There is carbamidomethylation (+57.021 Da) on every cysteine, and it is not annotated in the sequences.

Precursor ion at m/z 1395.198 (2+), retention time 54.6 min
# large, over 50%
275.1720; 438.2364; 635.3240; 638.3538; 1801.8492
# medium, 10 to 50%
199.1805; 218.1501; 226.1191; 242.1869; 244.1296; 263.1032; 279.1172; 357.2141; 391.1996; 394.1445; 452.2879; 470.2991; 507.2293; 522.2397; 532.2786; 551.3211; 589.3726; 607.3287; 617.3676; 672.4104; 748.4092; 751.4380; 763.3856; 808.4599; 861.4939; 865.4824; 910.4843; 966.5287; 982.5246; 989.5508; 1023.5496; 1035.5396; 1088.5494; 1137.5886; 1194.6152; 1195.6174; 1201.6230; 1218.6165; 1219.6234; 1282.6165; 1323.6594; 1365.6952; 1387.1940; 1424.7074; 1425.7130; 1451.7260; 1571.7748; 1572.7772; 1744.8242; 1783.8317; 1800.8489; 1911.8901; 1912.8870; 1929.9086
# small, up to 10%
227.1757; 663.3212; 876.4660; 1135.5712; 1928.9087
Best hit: IIKDFMIQGGDFTEGNGTGGISIYGAK
Probability: 99%
Other candidates: n/a
Modifications: none
Chemical formula: C124H193N31O40S
Theoretical neutral mass: 2788.3742 Da
Matched intensity: 78%
Precursor neutral mass: 2788.381 Da
Residues the ladder does not order: K3-D4, G9-D11, A26-K27
Identified fragments: y2 at 218.15 | y3 at 275.17 | y4 at 438.24 | y5 at 551.32 | y6 at 638.35 | y7 at 751.44 | y8 at 808.46 | y9 at 865.48 | y10 at 966.53 | y11 at 1023.55 | y12 at 1137.59 | y13 at 1194.62 | y14 at 1323.66 | y15 at 1424.71 | y16 at 1571.77 | y19 at 1800.85 | y20 at 1928.91 | b2 at 227.18 | b4 at 470.30 | b5 at 617.37 | b6 at 748.41 | b7 at 861.49 | b8 at 989.55 | b11 at 1218.62 | b12 at 1365.70 | y19-17 at 1783.83 | y20-17 at 1911.89 | b4-18 at 452.29 | a2 at 199.18 | a5 at 589.37 | IK internal at 242.19 | KD internal at 244.13 | DF internal at 263.10 | FM internal at 279.12 | IKD internal at 357.21 | KDF internal at 391.20 | DFM internal at 394.14 | DFMI internal at 507.23 | KDFM internal at 522.24 | y13+i at 1195.62 | b11+i at 1219.62 | y15+i at 1425.71 | y16+i at 1572.78 | y19+i at 1801.85 | y20-17+i at 1912.89

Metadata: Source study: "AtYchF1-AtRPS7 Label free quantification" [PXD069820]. The sample was sourced from Arabidopsis thaliana. The sample: material: whole seedlings; time: 11 days old. Enzyme used for proteolysis: trypsin. MS2 spectra: HCD, acquired on Orbitrap Fusion Lumos.